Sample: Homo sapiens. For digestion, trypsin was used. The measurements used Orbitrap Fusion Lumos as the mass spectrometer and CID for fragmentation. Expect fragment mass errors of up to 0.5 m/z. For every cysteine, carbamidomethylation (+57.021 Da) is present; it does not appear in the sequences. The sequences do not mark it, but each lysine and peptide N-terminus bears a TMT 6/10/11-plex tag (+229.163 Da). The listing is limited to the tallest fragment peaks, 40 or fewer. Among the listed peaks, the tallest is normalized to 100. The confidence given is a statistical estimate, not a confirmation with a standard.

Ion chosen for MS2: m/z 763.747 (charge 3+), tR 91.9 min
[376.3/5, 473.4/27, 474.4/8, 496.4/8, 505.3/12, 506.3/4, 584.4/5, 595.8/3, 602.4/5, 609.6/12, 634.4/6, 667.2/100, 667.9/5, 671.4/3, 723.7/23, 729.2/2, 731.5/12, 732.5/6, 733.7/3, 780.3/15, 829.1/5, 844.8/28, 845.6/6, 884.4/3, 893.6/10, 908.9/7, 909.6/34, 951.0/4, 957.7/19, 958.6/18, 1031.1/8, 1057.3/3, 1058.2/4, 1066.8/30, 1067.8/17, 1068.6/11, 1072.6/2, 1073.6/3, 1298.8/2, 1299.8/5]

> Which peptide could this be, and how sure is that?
{"CDEKPEDLLEEPK": 0.99}

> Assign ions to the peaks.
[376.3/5 y1, 473.4/27 y2, 474.4/8 y2 iso1, 496.4/8 b4²⁺, 505.3/12 b2, 506.3/4 b2 iso1, 584.4/5 y3-H2O, 595.8/3 y11³⁺, 602.4/5 y3, 609.6/12 b6²⁺, 634.4/6 b3, 667.2/100 b7²⁺, 667.9/5 none, 671.4/3 none, 723.7/23 b8²⁺, 729.2/2 none, 731.5/12 y4, 732.5/6 y4 iso1, 733.7/3 none, 780.3/15 b9²⁺, 829.1/5 none, 844.8/28 b10²⁺, 845.6/6 none, 884.4/3 none, 893.6/10 none, 908.9/7 none, 909.6/34 none, 951.0/4 none, 957.7/19 y6 or b12²⁺, 958.6/18 none, 1031.1/8 none, 1057.3/3 none, 1058.2/4 none, 1066.8/30 none, 1067.8/17 none, 1068.6/11 none, 1072.6/2 y7, 1073.6/3 none, 1298.8/2 y9, 1299.8/5 none]